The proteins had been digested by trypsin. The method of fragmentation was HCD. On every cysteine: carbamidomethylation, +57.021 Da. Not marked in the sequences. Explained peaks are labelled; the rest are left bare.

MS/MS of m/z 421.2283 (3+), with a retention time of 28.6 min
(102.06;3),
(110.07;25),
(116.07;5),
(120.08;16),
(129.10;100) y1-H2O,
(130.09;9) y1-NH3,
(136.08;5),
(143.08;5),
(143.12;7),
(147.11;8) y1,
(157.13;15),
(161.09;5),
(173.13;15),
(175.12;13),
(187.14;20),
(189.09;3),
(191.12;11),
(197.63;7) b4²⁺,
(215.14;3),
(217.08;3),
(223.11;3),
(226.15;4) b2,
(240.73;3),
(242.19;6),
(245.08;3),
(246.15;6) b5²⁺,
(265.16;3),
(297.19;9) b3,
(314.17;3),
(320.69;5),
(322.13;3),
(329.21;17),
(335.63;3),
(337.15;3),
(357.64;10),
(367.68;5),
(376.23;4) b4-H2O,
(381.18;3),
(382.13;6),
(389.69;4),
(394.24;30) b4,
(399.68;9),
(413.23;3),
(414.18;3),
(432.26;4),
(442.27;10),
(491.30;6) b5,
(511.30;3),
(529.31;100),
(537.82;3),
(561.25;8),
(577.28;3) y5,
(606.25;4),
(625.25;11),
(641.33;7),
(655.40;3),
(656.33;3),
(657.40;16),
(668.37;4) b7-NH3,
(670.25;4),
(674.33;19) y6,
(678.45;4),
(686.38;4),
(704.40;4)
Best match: KPAPPPPGMQNK [very strong, 99%]
Modifications: none
Precursor error: -1.4 ppm
Intensity explained: 32%
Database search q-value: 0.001
Precursor neutral mass: 1260.663 Da